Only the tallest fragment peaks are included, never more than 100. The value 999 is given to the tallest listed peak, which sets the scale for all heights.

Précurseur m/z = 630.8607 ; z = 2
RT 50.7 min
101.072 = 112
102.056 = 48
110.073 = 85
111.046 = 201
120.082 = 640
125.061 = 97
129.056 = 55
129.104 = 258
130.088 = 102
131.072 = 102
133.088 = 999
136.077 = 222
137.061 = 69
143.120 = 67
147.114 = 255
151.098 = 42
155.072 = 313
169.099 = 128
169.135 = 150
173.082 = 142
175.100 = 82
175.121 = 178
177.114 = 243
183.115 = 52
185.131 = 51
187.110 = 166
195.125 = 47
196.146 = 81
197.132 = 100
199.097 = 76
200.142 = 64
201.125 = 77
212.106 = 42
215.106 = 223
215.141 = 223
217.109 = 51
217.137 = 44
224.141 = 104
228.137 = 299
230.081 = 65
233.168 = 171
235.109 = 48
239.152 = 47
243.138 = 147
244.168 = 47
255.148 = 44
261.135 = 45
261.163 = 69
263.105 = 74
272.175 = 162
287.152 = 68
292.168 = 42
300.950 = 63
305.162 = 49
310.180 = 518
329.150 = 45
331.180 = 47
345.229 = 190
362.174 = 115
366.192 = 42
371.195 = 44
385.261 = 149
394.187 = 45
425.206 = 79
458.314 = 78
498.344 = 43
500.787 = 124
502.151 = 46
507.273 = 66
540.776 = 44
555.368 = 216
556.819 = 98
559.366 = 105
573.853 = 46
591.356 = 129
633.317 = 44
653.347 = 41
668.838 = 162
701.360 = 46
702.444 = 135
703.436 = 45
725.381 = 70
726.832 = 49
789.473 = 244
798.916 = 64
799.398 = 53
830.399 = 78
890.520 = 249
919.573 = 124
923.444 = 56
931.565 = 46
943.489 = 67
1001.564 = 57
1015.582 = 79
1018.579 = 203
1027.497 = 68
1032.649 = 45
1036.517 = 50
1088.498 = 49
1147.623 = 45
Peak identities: 175.121: y(1); 272.175: y(2); 385.261: y(3); 498.344: y(4); 555.368: y(5); 702.444: y(6); 789.473: y(7); 890.520: y(8); 1018.579: y(9); 1147.623: y(10); 243.138: b(2); 371.195: b(3); 255.148: y(2)-NH3; 1001.564: y(9)-NH3; 500.787: y(9)-H2O^2; 215.141: a(2); 101.072: Imm-Q; 102.056: Imm-E; 120.082: Imm-F
Peptide matches:
  IEQTSFGILPR (99%)
Chemical formula: C57H93N15O17
Theoretical neutral mass: 1259.6874 Da
Matched intensity: 26%
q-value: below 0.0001

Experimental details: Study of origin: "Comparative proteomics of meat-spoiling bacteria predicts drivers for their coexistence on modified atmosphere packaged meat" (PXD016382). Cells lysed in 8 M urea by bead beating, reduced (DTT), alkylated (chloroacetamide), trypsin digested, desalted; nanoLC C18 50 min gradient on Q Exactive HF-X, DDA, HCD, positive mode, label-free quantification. Enzymatic digestion was performed using trypsin. Data were collected with HCD fragmentation on Q Exactive HF-X.